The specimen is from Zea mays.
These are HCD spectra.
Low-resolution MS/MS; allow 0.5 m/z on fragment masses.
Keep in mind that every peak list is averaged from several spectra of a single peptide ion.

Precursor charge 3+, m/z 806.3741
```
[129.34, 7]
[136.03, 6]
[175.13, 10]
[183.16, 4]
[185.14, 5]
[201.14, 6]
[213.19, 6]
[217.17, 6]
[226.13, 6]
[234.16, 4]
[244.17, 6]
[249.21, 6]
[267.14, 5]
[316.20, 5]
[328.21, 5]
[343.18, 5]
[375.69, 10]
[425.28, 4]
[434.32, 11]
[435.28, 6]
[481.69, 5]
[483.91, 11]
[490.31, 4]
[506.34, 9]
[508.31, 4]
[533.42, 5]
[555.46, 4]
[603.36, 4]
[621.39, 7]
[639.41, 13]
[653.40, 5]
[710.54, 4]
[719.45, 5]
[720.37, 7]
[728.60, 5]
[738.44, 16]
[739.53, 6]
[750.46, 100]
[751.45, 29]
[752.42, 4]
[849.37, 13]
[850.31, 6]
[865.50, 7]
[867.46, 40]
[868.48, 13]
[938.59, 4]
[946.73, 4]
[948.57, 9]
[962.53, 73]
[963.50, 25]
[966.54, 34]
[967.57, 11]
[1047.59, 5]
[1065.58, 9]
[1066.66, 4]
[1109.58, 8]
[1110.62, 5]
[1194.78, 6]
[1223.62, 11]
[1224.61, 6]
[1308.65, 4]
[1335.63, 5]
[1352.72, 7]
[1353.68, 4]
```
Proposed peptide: EHGDSLVEVVENFPDPFAMER
P(correct): 99%
Modified residues: none; Elemental formula: C106H157N27O36S; Calculated monoisotopic mass: 2416.1005 Da; Explained intensity: 84%; Bond coverage: 15 of 20
Labelled peaks:
y1: 175.13
b2-H2O: 249.21
b2: 267.14
y6 2+: 375.69
b8 2+: 434.32
b9 2+: 483.91
y4: 506.34
b5-H2O: 508.31
b10 2+: 533.42
y9 2+: 555.46
y10-H2O 2+: 603.36
b6-H2O: 621.39
b6: 639.41
y5: 653.40
b13-H2O 2+: 719.45
b7-H2O: 720.37
b13 2+: 728.60
b7: 738.44
b7 isotope: 739.53
y6: 750.46
y6 isotope: 751.45
b8-H2O: 849.37
b8-H2O isotope: 850.31
y7: 865.50
b8: 867.46
b8 isotope: 868.48
y16 2+: 946.73
b9-H2O: 948.57
y8: 962.53
y8 isotope: 963.50
b9: 966.54
b9 isotope: 967.57
b10: 1065.58
b10 isotope: 1066.66
y9: 1109.58
y9 isotope: 1110.62
b11: 1194.78
y10: 1223.62
y10 isotope: 1224.61
b12: 1308.65
y11-NH3: 1335.63
y11: 1352.72
y11 isotope: 1353.68